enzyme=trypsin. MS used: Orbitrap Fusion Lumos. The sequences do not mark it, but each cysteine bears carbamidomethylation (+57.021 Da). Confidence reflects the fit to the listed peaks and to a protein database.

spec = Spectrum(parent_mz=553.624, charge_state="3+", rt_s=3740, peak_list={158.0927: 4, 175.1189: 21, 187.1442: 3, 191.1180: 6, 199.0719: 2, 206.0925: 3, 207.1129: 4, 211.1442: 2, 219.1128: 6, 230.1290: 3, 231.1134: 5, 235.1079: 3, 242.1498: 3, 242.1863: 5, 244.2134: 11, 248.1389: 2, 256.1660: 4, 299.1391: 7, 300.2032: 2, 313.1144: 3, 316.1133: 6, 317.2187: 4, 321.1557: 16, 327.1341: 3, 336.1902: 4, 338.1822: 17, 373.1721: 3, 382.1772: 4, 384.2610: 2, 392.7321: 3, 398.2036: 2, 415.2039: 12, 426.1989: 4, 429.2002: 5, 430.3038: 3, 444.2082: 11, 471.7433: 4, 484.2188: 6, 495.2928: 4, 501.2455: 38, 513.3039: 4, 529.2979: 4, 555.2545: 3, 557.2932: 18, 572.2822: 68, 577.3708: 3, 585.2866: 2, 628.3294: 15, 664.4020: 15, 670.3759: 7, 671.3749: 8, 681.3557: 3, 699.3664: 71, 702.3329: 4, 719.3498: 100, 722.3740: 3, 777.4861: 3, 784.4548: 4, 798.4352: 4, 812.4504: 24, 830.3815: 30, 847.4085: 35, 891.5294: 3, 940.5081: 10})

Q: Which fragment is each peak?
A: 158.0927 = y1-NH3 | 175.1189 = y1 | 191.1180 = internal-FA-CO | 207.1129 = internal-AY-CO | 219.1128 = internal-FA | 235.1079 = internal-AY | 242.1498 = internal-LQ | 242.1863 = internal-LK | 256.1660 = b3 | 299.1391 = internal-YY-CO | 316.1133 = internal-EDA | 321.1557 = y2-NH3 | 327.1341 = internal-YY | 338.1822 = y2 | 373.1721 = internal-KED | 382.1772 = internal-FAY | 384.2610 = b4 | 429.2002 = internal-EDAL | 444.2082 = internal-KEDA | 484.2188 = y3-NH3 | 495.2928 = b5-H2O | 501.2455 = y3 | 513.3039 = b5 | 555.2545 = y4-NH3 | 572.2822 = y4 | 628.3294 = b6 | 671.3749 = a7 | 681.3557 = b7-H2O | 699.3664 = b7 | 719.3498 = y5 | 784.4548 = a8 | 812.4504 = b8 | 830.3815 = y6-NH3 | 847.4085 = y6 | 940.5081 = b9

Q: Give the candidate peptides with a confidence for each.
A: AALKEDALQFAYYR
Probability correct: 99%

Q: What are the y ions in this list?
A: y1, y2, y3, y4, y5 and y6.

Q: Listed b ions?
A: b3, b4, b5, b6, b7, b8 and b9.

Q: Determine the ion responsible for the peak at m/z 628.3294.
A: Peak m/z 628.3294 -> b6: the first 6 residues (AALKED), charge 1+.

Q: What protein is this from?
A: Coactosin (EHI_168340, C4M4P4), residues 53 to 66.